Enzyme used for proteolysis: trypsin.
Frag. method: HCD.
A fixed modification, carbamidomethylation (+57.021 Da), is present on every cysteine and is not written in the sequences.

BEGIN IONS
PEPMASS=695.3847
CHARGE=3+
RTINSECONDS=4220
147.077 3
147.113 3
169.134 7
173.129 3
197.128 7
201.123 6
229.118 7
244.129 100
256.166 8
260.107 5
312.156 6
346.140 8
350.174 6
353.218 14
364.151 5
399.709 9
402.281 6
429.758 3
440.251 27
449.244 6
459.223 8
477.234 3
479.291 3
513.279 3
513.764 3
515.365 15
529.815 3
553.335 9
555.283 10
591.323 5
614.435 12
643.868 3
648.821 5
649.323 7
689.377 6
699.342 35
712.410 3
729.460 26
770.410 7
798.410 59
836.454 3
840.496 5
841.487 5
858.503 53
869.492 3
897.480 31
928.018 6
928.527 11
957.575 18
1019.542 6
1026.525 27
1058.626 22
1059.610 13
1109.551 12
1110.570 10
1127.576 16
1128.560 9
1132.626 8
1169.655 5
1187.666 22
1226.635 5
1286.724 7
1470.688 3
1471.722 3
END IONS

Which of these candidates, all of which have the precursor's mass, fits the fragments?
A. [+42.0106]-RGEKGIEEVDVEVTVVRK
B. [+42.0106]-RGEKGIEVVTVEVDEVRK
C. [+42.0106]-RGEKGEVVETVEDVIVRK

Choice C ([+42.0106]-RGEKGEVVETVEDVIVRK). Tally of matched b and y ions: 3 for A, 3 for B and 26 for C.

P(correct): 99%
Peak labels: 798.410 = b7, 858.503 = y7, 699.342 = b6, 897.480 = b8, 1026.525 = b9, 729.460 = y6, 1058.626 = y9, 1187.666 = y10, 957.575 = y8, 1127.576 = b10, 515.365 = y4, 614.435 = y5, 1109.551 = b10-H2O, 555.283 = b10-H2O++, 399.709 = b7++, 770.410 = a7, 1286.724 = y11, 229.118 = internal EV, 402.281 = y3, 689.377 = precursor-H2O+++, 449.244 = b8++, 201.123 = internal TV, 350.174 = b6++, 840.496 = y7-H2O, 1169.655 = y10-H2O, 1226.635 = b11, 841.487 = y7-NH3, 429.758 = y7++, 173.129 = internal TV-CO, 147.113 = y1, 643.868 = y11++, 529.815 = y9++, 1470.688 = b13, 479.291 = y8++, 513.279 = b4, 513.764 = b9++